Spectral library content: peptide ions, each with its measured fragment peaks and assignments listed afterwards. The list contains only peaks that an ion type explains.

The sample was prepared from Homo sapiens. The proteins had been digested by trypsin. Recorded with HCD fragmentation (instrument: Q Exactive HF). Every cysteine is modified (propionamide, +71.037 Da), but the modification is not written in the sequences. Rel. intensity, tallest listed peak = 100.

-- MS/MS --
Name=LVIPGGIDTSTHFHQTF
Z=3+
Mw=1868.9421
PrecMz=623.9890
M/Z;abundance (%);assignment
166.086;9;y1
185.164;97;a2
212.102;23;int(PGG)
213.159;100;b2
325.186;12;int(IPGG)
377.179;6;y3-18
532.248;13;y4
724.326;11;y13^2+
763.853;11;y14-18^2+
772.856;44;y14^2+
917.422;5;y7
1004.448;11;y8
1105.501;12;y9
1220.535;14;y10
Match confidence: almost certain